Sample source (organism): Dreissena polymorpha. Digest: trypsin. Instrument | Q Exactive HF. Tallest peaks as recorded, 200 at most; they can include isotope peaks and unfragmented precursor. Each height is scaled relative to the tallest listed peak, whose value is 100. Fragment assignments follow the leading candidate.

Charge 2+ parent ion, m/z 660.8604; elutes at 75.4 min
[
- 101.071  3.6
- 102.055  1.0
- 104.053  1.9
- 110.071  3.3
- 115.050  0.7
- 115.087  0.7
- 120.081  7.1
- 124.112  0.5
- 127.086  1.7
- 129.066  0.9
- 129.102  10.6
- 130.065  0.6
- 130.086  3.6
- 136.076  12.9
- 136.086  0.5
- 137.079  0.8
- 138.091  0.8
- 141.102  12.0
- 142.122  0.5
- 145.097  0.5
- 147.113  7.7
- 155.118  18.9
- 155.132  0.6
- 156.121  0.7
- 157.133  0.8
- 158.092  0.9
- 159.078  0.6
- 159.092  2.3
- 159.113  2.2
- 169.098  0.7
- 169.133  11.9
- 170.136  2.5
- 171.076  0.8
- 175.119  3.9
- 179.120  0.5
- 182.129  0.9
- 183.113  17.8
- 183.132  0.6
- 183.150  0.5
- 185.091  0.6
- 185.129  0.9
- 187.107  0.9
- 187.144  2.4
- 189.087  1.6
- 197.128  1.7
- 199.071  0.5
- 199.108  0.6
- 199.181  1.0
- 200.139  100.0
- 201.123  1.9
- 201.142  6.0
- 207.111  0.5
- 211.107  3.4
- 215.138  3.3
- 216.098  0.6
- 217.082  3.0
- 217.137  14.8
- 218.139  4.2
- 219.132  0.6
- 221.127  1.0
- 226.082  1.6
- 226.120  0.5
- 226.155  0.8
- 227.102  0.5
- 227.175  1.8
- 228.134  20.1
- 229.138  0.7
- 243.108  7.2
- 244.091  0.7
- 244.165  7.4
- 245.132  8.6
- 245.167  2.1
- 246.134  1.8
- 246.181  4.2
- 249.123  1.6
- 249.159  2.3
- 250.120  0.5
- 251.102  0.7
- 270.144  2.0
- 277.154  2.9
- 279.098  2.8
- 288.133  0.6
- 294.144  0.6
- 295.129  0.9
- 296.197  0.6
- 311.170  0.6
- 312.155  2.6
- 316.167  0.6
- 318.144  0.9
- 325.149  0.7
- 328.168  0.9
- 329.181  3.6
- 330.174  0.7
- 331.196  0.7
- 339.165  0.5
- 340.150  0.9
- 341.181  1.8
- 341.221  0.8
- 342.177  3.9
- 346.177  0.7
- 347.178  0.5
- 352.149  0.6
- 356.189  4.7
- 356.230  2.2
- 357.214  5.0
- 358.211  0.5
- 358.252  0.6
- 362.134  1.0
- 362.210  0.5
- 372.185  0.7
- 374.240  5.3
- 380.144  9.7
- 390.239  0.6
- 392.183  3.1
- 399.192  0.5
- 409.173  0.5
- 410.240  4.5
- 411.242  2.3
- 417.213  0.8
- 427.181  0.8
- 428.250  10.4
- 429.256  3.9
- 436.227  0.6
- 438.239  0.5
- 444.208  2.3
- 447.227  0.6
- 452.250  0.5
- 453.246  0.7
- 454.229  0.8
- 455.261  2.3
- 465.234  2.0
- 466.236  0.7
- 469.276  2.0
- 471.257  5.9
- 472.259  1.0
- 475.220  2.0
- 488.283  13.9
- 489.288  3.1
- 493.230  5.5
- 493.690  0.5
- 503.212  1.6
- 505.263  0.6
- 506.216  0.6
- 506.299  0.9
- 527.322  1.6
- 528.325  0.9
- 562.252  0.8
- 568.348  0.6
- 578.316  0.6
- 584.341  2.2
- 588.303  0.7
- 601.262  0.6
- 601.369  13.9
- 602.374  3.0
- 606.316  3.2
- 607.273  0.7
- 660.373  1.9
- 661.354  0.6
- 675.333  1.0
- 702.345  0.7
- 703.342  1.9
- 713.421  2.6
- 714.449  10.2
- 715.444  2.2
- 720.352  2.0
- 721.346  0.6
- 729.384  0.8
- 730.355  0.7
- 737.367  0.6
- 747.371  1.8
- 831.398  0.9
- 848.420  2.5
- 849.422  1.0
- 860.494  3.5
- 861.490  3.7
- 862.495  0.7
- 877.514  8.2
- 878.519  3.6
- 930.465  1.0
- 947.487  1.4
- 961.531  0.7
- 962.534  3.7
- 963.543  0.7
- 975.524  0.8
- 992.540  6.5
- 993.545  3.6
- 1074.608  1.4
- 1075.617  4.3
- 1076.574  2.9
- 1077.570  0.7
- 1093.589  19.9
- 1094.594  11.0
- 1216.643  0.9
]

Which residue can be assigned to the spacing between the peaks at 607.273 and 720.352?
Peak-to-peak difference 113.079; matches leucine or isoleucine (L/I), residue mass 113.084.

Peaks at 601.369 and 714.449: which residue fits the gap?
The gap equals 113.080 and corresponds to leucine or isoleucine (L/I), which has a residue mass of 113.084.

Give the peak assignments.
101.07	immonium Q
129.10	y1-H2O
130.09	y1-NH3
136.08	immonium Y
137.08	immonium Y M+1
147.11	y1
187.14	int. IT-CO
189.09	int. TD-CO
197.13	int. IT-H2O
199.07	int. TD-H2O
199.18	int. LL-CO
200.14	a2
201.14	a2 M+1
211.11	b2-NH3
215.14	int. IT
217.08	int. TD
227.18	int. LL
228.13	b2
229.14	b2 M+1
243.11	int. NQ
246.18	y2
249.16	int. YL-CO
251.10	int. DY-CO
277.15	int. YL
279.10	int. DY
311.17	b3-H2O
312.16	b3-NH3
329.18	b3
341.22	int. LLN
342.18	int. NQV
356.23	y3-H2O
357.21	y3-NH3
362.13	int. TDY-H2O
374.24	y3
380.14	int. TDY
390.24	int. YLL
392.18	int. DYL
427.18	b4-NH3
444.21	b4
455.26	int. LNQV
469.28	int. LLNQ
471.26	y4-NH3
472.26	y4-NH3 M+1
488.28	y4
489.29	y4 M+1
493.23	int. ITDY
505.26	int. DYLL
584.34	y5-NH3
601.37	y5
602.37	y5 M+1
607.27	b5
702.35	b6-H2O
714.45	y6
720.35	b6
860.49	y7-NH3
877.51	y7
878.52	y7 M+1
947.49	b8
992.54	y8
993.55	y8 M+1
1093.59	y9
1094.59	y9 M+1

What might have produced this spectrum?
- NITDYLLNQVK (prob. 99%)

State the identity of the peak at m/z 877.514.
The peak at m/z 877.514 belongs to y7, i.e. the last 7 residues (YLLNQVK), charge 1+.

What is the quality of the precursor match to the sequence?
Using the theoretical m/z of 660.8615, one obtains an error of -1.7 ppm.